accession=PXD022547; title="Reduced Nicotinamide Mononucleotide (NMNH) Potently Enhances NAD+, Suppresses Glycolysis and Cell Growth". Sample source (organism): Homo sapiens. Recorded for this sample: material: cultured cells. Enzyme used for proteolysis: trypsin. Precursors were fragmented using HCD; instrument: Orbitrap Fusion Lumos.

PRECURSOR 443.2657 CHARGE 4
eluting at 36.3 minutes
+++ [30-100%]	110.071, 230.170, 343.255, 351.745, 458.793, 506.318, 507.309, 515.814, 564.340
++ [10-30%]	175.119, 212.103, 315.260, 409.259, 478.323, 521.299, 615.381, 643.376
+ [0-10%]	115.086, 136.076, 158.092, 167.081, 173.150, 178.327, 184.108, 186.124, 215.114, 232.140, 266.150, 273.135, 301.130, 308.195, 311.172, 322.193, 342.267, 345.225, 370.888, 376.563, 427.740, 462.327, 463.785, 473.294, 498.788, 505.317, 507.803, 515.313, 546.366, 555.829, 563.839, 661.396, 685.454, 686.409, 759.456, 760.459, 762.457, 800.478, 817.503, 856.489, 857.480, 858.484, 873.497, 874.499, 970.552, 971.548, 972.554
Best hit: (+229.16)-IYHPNVDK(+229.16)LGR, probability 0.99
Mods: a TMT 6/10/11-plex tag on the N-terminus and a TMT 6/10/11-plex tag on K8
Calculated mass: 1769.0354 Da
Intensity explained: 79%
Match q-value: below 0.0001
Stretches of unproven order: none
Peak assignments: 506.318 -> b_2, 515.814 -> y_7^2+, 343.255 -> b_1, 110.071 -> imm H, 564.340 -> y_8^2+, 351.745 -> y_4^2+, 230.170 -> tag ion, 458.793 -> y_6^2+, 643.376 -> b_3, 615.381 -> a_3, 409.259 -> y_5^2+, 315.260 -> a_1, 478.323 -> a_2, 212.103 -> internal PN, 175.119 -> y_1, 376.563 -> y_8^3+, 345.225 -> y_3, 136.076 -> imm Y, 232.140 -> y_2, 184.108 -> internal PN-28, 473.294 -> internal DK(+229.16), 158.092 -> y_1-17, 427.740 -> b_5^2+, 800.478 -> y_5-17, 555.829 -> y_8-17^2+, 322.193 -> b_3^2+, 273.135 -> internal YH-28, 817.503 -> y_5, 301.130 -> internal YH, 215.114 -> y_2-17, 311.172 -> internal PNV, 685.454 -> y_4-17